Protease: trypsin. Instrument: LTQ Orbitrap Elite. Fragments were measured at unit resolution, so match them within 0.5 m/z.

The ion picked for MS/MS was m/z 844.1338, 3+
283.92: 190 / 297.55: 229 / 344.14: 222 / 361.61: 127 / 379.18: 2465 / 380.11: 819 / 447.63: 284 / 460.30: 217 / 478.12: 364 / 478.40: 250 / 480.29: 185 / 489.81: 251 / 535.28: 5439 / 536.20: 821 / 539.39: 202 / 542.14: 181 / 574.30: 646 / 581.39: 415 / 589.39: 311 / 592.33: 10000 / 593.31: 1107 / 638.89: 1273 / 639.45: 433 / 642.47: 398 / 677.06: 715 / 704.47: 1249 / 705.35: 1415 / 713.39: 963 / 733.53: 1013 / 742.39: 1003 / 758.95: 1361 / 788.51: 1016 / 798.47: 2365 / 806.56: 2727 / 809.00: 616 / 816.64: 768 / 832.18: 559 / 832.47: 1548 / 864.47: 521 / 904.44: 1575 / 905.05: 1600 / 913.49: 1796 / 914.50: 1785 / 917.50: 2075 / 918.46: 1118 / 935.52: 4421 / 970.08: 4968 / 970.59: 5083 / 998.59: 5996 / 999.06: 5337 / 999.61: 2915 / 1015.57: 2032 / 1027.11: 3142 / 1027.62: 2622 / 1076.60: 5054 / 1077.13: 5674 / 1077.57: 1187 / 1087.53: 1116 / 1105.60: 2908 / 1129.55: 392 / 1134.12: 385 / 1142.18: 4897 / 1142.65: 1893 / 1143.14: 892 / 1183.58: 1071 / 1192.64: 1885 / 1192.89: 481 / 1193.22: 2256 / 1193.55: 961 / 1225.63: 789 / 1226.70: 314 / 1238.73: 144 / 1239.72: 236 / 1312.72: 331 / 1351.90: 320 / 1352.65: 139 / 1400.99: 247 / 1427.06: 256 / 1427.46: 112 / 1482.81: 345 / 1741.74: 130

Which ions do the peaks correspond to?
379.18 y3; 478.40 y4; 535.28 y5; 592.33 y6; 705.35 y7; 806.56 y8; 935.52 y9; 1105.60 y11; 809.00 y16²⁺; 1015.57 b9; 1225.63 b11; 1312.72 b12; 713.39 b13²⁺; 1482.81 b14; 742.39 b14²⁺; 913.49 b17²⁺; 970.08 b18²⁺; 998.59 b19²⁺; 1027.11 b20²⁺; 1076.60 b21²⁺; 1142.18 b22²⁺; 460.30 y4-H2O; 574.30 y6-H2O; 788.51 y8-H2O; 917.50 y9-H2O; 1087.53 y11-H2O; 704.47 b13-H2O²⁺; 904.44 b17-H2O²⁺; 1183.58 b23-H2O²⁺; 798.47 b15²⁺ or b7-NH3; 1192.64 b23²⁺ or y23-H2O²⁺; 380.11 y3 isotope; 536.20 y5 isotope; 593.31 y6 isotope; 1226.70 b11 isotope

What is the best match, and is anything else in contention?
KDVLLMDVTPLSLGIETLGGVMTK [0.99]

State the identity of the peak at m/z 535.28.
m/z 535.28 = y5; the last 5 residues (GVMTK), charge 1+.

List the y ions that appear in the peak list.
y3, y4, y5, y6, y7, y8, y9, y11 and y16.

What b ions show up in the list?
b9, b11, b12, b13, b14, b17, b18, b19, b20, b21 and b22.